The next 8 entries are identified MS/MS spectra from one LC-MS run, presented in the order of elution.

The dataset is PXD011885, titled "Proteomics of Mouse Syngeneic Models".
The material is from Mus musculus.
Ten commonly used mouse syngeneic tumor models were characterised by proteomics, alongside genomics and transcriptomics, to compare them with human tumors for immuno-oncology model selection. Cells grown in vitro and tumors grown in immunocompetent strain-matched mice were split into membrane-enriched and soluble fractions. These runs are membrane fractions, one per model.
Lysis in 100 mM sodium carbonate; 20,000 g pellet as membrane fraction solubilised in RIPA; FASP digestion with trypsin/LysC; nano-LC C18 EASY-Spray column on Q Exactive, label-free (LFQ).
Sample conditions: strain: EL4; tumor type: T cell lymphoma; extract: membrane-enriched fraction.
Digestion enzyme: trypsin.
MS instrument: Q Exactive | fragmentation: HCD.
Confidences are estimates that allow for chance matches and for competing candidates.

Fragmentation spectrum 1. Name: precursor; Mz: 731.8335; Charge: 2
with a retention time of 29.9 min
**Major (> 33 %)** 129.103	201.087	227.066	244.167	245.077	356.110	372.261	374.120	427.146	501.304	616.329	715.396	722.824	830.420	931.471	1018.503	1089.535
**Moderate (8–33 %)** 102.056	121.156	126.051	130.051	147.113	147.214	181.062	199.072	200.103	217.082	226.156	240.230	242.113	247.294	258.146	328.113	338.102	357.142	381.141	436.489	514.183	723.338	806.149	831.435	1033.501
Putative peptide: EDEASTDVDEKPK (confident)
Fragment annotation:
1018.503: y9
356.110: b3-H2O
244.167: y2
245.077: b2
227.066: b2-H2O
931.471: y8
201.087: EA internal
616.329: y5
830.420: y7
715.396: y6
1089.535: y10
722.824: p-H2O++
501.304: y4
129.103: y1-H2O
374.120: b3
427.146: b4-H2O
372.261: y3
102.056: a1
217.082: a2
258.146: EK internal
147.113: y1
514.183: b5-H2O
226.156: y2-H2O

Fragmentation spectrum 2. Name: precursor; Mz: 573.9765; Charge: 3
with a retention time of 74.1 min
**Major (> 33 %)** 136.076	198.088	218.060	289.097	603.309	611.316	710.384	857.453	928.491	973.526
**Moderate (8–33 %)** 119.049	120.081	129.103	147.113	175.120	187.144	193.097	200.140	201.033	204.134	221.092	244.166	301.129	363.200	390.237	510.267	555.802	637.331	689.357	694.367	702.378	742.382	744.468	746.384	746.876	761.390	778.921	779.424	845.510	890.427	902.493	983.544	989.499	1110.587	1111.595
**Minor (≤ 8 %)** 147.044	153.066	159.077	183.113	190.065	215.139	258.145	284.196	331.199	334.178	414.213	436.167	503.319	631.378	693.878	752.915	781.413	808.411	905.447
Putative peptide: YGLIYHASLVGQSSPK (confident)
Fragment annotation:
136.076: imm(Y)
603.309: y6
973.526: y10
244.166: y2
902.493: y9
779.424: y15++ M+1
129.103: y1-H2O
555.802: y11++
778.921: y15++
702.378: y7
221.092: b2
390.237: LIY internal
147.113: y1
193.097: a2
1111.595: y11 M+1
1110.587: y11
637.331: y12++
334.178: b3
284.196: GLI internal
331.199: y3
905.447: b8
693.878: y13++
414.213: IYH internal

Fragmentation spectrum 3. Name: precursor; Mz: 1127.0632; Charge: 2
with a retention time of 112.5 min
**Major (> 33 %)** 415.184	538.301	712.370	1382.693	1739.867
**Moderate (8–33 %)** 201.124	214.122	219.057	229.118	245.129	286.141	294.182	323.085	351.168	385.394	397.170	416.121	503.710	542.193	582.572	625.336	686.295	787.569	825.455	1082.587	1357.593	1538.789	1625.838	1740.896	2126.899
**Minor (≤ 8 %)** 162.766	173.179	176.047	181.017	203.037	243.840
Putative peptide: VEGEVNSGVGQDGSLLSSPFFK (confident)
Fragment annotation:
1382.693: y13
538.301: y4
712.370: y6
415.184: b4
1739.867: y17
1538.789: y15
1082.587: y10
625.336: y5
825.455: y7
1625.838: y16
286.141: b3
397.170: b4-H2O
229.118: b2
294.182: y2
201.124: a2
245.129: PF internal

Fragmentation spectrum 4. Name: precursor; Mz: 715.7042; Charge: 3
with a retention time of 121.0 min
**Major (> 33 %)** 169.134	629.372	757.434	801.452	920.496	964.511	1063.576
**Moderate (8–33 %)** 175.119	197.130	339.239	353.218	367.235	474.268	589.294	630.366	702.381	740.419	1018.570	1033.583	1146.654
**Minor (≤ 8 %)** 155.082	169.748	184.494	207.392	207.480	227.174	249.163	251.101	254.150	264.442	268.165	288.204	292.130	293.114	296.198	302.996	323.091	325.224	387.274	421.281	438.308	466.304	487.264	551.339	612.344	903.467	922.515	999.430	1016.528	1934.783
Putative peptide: VDYEYSELLLYQNQVLR (confident)
Fragment annotation:
920.496: y7
629.372: y5
757.434: y6
1033.583: y8
175.119: y1
630.366: y10++
1146.654: y9
740.419: y6-NH3
903.467: y7-NH3
387.274: y3
288.204: y2
999.430: b8
612.344: y5-NH3
Another precursor seems to contribute: LGPVVYVLDLADR/2 at m/z 715.41, with b3 268.165, b4 367.235, b5 466.304, y4 474.268, y5 589.294, y6 702.381, y7 801.452, y8 964.511, y9 1063.576

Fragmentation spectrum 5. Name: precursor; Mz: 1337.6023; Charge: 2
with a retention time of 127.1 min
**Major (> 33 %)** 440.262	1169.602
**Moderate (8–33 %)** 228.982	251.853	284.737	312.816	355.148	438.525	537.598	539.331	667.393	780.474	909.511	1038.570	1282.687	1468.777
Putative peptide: EEETDENETEWLMEEIQVPAPR (fairly confident)
Fragment annotation:
440.262: y4
1169.602: y10
1282.687: y11
1468.777: y12
539.331: y5
667.393: y6
1038.570: y9
780.474: y7
909.511: y8

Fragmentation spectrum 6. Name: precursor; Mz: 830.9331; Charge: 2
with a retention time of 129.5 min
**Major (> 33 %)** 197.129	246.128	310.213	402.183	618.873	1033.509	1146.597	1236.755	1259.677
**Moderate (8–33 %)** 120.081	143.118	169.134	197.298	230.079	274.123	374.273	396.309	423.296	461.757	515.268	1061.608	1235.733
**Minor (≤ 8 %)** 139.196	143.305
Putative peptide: C(+57.02)LQLLSDLEELEAK (fairly confident)
Fragment annotation:
1033.509: y9
246.128: a2
1146.597: y10
402.183: b3
1259.677: y11
274.123: b2
515.268: b4

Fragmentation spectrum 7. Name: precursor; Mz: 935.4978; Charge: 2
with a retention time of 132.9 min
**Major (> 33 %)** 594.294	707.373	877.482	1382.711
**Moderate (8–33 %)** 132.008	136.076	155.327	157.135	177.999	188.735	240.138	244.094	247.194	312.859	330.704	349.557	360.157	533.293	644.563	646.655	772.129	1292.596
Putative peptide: ALFGVYDNIGILGNFEK (fairly confident)
Fragment annotation:
877.482: y8
707.373: y6
1382.711: y12
594.294: y5
157.135: a2
136.076: imm(Y)

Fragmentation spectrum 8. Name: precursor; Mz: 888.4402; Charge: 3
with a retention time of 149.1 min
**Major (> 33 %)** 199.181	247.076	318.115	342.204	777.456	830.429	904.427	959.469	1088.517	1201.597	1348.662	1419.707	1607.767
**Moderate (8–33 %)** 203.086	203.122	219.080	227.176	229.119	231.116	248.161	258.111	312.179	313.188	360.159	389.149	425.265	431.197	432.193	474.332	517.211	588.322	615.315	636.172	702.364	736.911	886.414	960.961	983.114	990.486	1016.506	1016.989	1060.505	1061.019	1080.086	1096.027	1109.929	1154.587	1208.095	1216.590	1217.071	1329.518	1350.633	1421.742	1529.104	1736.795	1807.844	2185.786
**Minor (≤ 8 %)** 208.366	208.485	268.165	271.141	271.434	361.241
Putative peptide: LLDMAAQIAEGMAFIEEQNYIHR (confident)
Fragment annotation:
1088.517: y8
342.204: b3
1348.662: y10
1201.597: y9
1419.707: y11
199.181: a2
904.427: y15++
959.469: y7
830.429: y6
1607.767: y13
247.076: DM internal
1807.844: y15
312.179: y2
227.176: b2
389.149: DMAA internal
431.197: LDMA internal
1736.795: y14
702.364: y5
229.119: LD internal
1060.505: y18++
203.086: MA internal
1096.027: y19++
588.322: y4
960.961: y16++
219.080: DM-CO internal
258.111: EQ internal
313.188: AQI internal
360.159: LDM internal
425.265: y3
615.315: b6
271.141: AAQ internal